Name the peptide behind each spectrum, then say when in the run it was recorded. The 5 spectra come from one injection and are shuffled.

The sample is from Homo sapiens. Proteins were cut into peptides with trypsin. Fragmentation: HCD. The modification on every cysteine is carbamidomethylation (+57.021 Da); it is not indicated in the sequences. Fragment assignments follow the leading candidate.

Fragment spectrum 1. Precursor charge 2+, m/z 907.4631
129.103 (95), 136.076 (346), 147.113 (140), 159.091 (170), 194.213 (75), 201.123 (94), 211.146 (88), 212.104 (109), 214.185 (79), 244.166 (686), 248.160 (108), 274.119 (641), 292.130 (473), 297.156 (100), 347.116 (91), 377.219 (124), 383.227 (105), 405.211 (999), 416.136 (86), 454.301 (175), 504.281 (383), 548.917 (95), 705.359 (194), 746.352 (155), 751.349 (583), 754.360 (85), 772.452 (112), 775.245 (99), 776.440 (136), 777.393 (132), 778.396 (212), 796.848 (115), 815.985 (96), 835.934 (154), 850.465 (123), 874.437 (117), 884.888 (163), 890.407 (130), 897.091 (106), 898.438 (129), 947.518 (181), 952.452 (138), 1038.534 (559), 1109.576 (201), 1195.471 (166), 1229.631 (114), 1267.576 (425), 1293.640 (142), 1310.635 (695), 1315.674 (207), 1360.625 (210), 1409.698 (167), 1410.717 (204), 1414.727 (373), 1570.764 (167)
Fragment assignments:
| m/z | ion |
|---|---|
| 147.113 | y1 |
| 244.166 | y2 |
| 454.301 | y4 |
| 776.440 | y7 |
| 1038.534 | y9 |
| 1109.576 | y10 |
| 1310.635 | y12 |
| 1409.698 | y13 |
| 292.130 | b2 |
| 405.211 | b3 |
| 504.281 | b4 |
| 705.359 | b6 |
| 1360.625 | b12 |
| 1570.764 | b14 |
| 129.103 | y1-18 |
| 874.437 | y8-17 |
| 274.119 | b2-18 |
| 377.219 | a3 |
| 211.146 | internal PL |
Peptide: (carb)-TFLVNSAFDGHQPLPK
Certainty: secure, 99%
Recorded at 92.1 min

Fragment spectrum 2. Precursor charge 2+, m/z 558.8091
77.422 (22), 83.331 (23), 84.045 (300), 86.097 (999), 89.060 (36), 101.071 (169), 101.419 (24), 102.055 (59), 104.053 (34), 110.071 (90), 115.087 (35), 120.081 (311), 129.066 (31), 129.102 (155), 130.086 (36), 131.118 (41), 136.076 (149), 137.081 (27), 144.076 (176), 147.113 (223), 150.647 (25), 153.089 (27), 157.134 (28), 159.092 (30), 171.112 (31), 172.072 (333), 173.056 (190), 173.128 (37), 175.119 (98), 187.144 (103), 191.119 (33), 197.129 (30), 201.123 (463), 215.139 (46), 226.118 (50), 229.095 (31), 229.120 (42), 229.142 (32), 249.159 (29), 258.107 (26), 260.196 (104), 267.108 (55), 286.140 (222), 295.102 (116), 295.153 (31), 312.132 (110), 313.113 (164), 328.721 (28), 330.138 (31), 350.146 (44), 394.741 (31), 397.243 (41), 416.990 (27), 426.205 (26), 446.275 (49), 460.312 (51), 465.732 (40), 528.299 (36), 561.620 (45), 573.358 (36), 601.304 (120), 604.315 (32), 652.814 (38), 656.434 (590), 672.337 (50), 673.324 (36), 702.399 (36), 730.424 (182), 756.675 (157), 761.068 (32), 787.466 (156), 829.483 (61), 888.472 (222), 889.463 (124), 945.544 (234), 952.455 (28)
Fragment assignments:
| m/z | ion |
|---|---|
| 147.113 | y1 |
| 260.196 | y2 |
| 460.312 | y4 |
| 656.434 | y6 |
| 328.721 | y6(2+) |
| 787.466 | y7 |
| 945.544 | y9 |
| 172.072 | b1 |
| 229.095 | b2 |
| 330.138 | b3 |
| 129.102 | y1-18 |
| 130.086 | y1-17 |
| 312.132 | b3-18 |
| 313.113 | b3-17 |
| 144.076 | a1 |
| 173.128 | internal SL-28 |
| 197.129 | internal PV |
| 201.123 | internal SL |
| 397.243 | internal PVSL |
| 84.045 | Q-17 immonium |
| 86.097 | L/I immonium |
| 101.071 | Q immonium |
| 104.053 | M immonium |
Peptide: (carb)-QGTMPVSLLK
Certainty: secure, 99%
Recorded at 81.6 min

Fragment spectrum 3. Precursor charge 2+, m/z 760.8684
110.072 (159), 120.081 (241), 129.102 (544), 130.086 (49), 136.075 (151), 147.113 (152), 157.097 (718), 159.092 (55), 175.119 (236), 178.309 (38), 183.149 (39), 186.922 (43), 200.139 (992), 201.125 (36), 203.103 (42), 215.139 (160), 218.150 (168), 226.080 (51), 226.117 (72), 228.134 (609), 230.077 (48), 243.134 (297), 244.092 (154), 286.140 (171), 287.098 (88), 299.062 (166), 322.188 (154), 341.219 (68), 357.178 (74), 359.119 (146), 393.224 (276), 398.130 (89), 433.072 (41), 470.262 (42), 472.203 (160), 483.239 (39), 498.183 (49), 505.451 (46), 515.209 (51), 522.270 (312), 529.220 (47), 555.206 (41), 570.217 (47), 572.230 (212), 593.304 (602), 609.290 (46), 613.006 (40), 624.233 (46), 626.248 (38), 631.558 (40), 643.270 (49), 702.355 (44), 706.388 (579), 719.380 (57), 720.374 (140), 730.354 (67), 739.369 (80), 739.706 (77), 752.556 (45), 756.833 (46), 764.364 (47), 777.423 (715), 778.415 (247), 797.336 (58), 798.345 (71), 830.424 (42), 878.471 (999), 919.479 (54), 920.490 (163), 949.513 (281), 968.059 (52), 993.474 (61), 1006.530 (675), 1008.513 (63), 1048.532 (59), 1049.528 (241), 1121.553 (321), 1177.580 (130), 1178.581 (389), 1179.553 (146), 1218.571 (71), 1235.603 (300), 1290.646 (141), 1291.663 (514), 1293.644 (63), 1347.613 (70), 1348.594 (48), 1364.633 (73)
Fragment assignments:
| m/z | ion |
|---|---|
| 175.119 | y1 |
| 322.188 | y2 |
| 393.224 | y3 |
| 522.270 | y4 |
| 593.304 | y5 |
| 706.388 | y6 |
| 777.423 | y7 |
| 878.471 | y8 |
| 949.513 | y9 |
| 1006.530 | y10 |
| 1121.553 | y11 |
| 1235.603 | y12 |
| 1364.633 | y13 |
| 157.097 | b1 |
| 286.140 | b2 |
| 515.209 | b4 |
| 572.230 | b5 |
| 643.270 | b6 |
| 1218.571 | y12-17 |
| 1347.613 | y13-17 |
| 498.183 | b4-17 |
| 555.206 | b5-17 |
| 797.336 | b8-18 |
| 129.102 | a1 |
| 226.080 | internal EN-18 |
| 230.077 | internal ND |
| 244.092 | internal EN |
| 287.098 | internal NDG |
| 359.119 | internal END |
| 120.081 | F immonium |
Peptide: (carb)-LENDGATALAEAFR
Certainty: secure, 99%
Recorded at 108.3 min

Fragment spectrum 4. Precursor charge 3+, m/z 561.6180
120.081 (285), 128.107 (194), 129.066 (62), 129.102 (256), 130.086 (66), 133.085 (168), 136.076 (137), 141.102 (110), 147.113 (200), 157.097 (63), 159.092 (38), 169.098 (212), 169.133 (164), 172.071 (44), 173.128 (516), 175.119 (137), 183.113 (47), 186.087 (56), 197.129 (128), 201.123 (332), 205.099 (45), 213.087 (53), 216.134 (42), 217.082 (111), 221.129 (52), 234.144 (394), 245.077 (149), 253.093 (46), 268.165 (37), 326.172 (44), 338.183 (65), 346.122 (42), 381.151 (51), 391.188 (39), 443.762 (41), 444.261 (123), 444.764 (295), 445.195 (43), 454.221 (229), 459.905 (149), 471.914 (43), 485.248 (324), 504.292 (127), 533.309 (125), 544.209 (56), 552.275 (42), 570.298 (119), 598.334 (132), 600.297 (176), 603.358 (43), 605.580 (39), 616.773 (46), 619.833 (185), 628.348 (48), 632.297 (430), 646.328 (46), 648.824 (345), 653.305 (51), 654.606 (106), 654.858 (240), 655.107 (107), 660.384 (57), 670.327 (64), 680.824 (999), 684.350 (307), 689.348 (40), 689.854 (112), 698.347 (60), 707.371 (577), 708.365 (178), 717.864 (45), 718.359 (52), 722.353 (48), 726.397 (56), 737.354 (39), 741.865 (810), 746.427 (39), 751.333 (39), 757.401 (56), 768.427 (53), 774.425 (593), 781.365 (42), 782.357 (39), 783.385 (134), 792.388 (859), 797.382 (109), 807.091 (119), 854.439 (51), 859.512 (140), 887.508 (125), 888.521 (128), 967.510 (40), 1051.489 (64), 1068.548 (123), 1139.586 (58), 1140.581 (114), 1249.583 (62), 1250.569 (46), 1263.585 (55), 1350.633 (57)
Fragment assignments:
| m/z | ion |
|---|---|
| 147.113 | y1 |
| 234.144 | y2 |
| 533.309 | y4 |
| 967.510 | y7 |
| 1068.548 | y8 |
| 1139.586 | y9 |
| 570.298 | y9(2+) |
| 619.833 | y10(2+) |
| 684.350 | y11(2+) |
| 741.865 | y12(2+) |
| 792.388 | y13(2+) |
| 201.123 | b2 |
| 445.195 | b4 |
| 129.102 | y1-18 |
| 130.086 | y1-17 |
| 216.134 | y2-18 |
| 783.385 | y13-18(2+) |
| 183.113 | b2-18 |
| 698.347 | b7-18 |
| 173.128 | a2 |
| 346.122 | internal TDE |
| 136.076 | Y immonium |
| 159.092 | W immonium |
Peptide: VTDEVATYRDWISK
Certainty: secure, 99%
Recorded at 67.0 min

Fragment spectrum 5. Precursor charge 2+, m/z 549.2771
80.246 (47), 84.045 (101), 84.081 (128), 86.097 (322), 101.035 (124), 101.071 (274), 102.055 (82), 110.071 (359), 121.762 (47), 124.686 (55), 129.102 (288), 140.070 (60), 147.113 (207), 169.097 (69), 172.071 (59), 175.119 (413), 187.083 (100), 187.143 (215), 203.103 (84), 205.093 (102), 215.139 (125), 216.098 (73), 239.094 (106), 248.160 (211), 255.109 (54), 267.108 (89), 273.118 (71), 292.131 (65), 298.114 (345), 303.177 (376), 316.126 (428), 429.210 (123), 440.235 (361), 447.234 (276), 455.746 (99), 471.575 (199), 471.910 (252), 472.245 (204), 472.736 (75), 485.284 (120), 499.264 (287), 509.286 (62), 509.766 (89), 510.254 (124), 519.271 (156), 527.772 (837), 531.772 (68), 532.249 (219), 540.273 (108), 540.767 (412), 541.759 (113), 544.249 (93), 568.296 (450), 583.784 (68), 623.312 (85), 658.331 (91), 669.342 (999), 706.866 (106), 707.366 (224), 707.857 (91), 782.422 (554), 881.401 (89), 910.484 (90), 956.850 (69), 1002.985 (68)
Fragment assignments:
| m/z | ion |
|---|---|
| 175.119 | y1 |
| 303.177 | y2 |
| 440.235 | y3 |
| 568.296 | y4 |
| 669.342 | y5 |
| 782.422 | y6 |
| 910.484 | y7 |
| 455.746 | y7(2+) |
| 499.264 | y8(2+) |
| 101.035 | b1 |
| 316.126 | b3 |
| 429.210 | b4 |
| 447.234 | y7-17(2+) |
| 298.114 | b3-18 |
| 540.273 | precursor-18(2+) |
| 540.767 | precursor-17(2+) |
| 187.143 | internal LT-28 |
| 215.139 | internal LT |
| 216.098 | internal SQ |
| 84.045 | Q-17 immonium |
| 86.097 | L/I immonium |
| 101.071 | Q immonium |
| 110.071 | H immonium |
Peptide: (carb)-GSQLTQHQR
Certainty: secure, 99%
Recorded at 11.7 min